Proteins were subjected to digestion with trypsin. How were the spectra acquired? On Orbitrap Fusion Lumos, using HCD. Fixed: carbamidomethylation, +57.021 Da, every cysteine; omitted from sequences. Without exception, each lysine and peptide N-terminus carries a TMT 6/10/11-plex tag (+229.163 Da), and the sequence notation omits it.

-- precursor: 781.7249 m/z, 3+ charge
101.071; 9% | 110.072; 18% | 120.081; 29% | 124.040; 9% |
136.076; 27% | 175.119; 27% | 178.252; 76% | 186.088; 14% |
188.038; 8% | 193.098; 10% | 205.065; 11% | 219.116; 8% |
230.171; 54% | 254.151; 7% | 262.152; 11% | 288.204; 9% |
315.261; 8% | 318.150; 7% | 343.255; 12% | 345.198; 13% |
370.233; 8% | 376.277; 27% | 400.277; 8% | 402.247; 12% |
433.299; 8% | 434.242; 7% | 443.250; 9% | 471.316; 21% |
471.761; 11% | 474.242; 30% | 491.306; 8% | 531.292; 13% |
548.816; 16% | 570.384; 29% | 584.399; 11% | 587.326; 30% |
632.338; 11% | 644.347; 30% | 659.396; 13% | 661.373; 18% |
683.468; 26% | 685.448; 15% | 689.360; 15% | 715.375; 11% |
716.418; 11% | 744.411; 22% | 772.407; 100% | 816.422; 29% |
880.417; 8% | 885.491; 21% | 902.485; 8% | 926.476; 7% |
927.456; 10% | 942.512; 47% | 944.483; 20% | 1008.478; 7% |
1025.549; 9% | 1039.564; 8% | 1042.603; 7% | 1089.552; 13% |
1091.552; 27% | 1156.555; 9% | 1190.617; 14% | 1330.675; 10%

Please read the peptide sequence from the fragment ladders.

The precursor m/z of 781.7249 at charge 3+ translates to a neutral mass of 2342.153 Da.

y ladder, read from the C-terminal end, beginning with water plus a proton (19.018):
y1 175.119: +156.101 = R
y2 288.204: +113.085 = L/I
y3 402.247: +114.043 = N
y4 531.292: +129.045 = E
y5 632.338: +101.046 = T
y7 880.417: +248.079 = a gap that fits M(+15.99) + T (order open)
y8 1008.478: +128.061 = Q
Subtract the last y ion from the whole peptide (MH+): 1334.68 = a stretch of undetermined residues

From a start of one proton (1.007), the b ions read from the N-terminal end:
b1 345.198: +344.191 = D with the terminal +229.16
b2 474.242: +129.044 = E
b3 587.326: +113.084 = L/I
b4 644.347: +57.021 = G
b5 772.407: +128.060 = Q
b6 885.491: +113.084 = L/I
b7 942.512: +57.021 = G
b8 1089.552: +147.040 = M(+15.99)

Across the two ladders, b 1089.552 to the complement of y 1008.478: 246.14 = a gap that fits F + V (order open)

Together the steps give DELGQLGM[Oxidation](246.14 Da)Q(248.079 Da)TENLR, with each open stretch written as its mass. L is written for L/I.

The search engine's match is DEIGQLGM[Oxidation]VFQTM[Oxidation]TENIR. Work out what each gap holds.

246.14 = VF (calculated 246.137)
248.079 = TM[Oxidation] (calculated 248.083)
Calculated mass 2342.145 Da; observed 2342.153 Da.

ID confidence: 0.99
Fragment ions: 175.119 y1, 288.204 y2, 402.247 y3, 531.292 y4, 632.338 y5, 880.417 y7, 1008.478 y8, 345.198 b1, 474.242 b2, 587.326 b3, 644.347 b4, 772.407 b5, 885.491 b6, 942.512 b7, 1089.552 b8, 715.375 y6-CH4SO, 816.422 y7-CH4SO, 944.483 y8-CH4SO, 1091.552 y9-CH4SO, 1190.617 y10-CH4SO, 1025.549 b8-CH4SO, 744.411 a5, 318.150 internal-LGM[Oxidation], 101.071 imm(Q), 120.081 imm(F), 230.171 intact tag